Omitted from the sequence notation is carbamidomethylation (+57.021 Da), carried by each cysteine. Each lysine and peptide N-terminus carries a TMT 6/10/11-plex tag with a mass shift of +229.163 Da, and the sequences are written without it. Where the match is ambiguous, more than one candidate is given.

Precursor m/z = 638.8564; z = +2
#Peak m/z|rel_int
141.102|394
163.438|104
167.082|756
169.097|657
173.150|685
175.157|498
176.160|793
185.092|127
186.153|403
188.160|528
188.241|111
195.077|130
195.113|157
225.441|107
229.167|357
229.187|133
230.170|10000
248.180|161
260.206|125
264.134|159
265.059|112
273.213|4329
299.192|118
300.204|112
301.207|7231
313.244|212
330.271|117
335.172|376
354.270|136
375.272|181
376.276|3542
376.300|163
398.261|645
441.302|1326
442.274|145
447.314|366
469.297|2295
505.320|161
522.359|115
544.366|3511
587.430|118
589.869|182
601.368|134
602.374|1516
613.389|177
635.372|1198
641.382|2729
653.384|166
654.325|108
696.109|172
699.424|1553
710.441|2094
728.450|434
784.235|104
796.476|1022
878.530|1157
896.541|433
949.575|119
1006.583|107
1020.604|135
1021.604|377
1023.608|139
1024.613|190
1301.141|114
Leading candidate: APAPS[Phospho]PAK (confidence 0.99)
Modifications: phosphorylation on S5; Molecular formula: C49[13C]8H96N11[15N]2O17P; Intensity explained: 70%; Cleavages seen: 6 of 7; Organism: Homo sapiens; Observed mass: 1275.698 Da; Order not shown by the fragments: P4-S5
Ion assignments:
ion	m/z
y_1	376.276
y_2	447.314
y_3	544.366
b_1	301.207
b_2	398.261
b_3	469.297
y_4-H3PO4	613.389
y_5-H3PO4	710.441
y_7-H3PO4	878.530
b_5-H3PO4	635.372
a_1	273.213
a_3	441.302
parent-H3PO4 2+	589.869
int(PA-CO)	141.102
int(PA)	169.097
int(PS[Phospho])	265.059
cleaved tag	230.170

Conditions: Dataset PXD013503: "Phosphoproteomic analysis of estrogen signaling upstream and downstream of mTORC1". The sample is from Homo sapiens. The sample: strain: MCF-7; material: cells; mixed conditions: estrogen; estrogen plus rapamycin. Mass spectrometer: Q Exactive.